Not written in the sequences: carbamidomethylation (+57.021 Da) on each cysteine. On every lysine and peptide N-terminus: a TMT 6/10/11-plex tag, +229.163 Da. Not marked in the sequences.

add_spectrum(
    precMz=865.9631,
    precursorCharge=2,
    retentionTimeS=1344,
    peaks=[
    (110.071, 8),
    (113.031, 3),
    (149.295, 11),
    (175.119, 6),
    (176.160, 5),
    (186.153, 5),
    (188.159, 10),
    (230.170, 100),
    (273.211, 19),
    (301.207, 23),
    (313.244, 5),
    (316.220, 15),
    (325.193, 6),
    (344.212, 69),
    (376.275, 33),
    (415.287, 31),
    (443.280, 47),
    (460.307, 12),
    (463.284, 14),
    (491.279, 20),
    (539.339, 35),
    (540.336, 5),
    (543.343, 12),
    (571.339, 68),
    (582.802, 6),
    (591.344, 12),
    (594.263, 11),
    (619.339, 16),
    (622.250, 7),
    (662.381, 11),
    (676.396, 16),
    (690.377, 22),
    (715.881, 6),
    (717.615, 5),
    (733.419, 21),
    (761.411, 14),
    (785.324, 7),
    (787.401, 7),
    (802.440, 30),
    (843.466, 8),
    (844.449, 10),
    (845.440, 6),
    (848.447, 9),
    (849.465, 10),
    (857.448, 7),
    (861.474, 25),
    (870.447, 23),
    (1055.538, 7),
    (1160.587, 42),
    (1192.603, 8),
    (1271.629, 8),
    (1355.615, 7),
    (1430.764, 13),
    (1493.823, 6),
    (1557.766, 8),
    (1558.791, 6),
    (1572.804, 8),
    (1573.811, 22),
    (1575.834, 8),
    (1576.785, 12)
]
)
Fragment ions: 110.071 imm H, 230.170 cleaved tag, 316.220 a1+, 344.212 b1+, 376.275 y1+, 415.287 a2+, 443.280 b2+, 539.339 y2+, 543.343 a3+, 571.339 b3+, 676.396 y3+, 733.419 y4+, 844.449 y5-NH3+, 857.448 p-NH3++, 861.474 y5+, 870.447 b6+, 1055.538 b8+, 1160.587 y8+, 1271.629 y9-NH3+
Peptide matches:
1. NVQPSDQGHYK | 99%
Molecular formula: C70[13C]8H121N19[15N]2O23
Backbone bonds with an ion: 8 of 10
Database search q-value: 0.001
Observed mass: 1729.912 Da
Order taken from the database: P4-D6

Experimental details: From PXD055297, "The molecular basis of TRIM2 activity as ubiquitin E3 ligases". Species in the dataset: Homo sapiens and Mus musculus. Experimental condition: method: TMT isobaric labelling, high pH reversed-phase fractionation, nanoLC-MS/MS DDA; fraction: fraction 10. Digestion was done with trypsin. The technique used to fragment the peptides was HCD.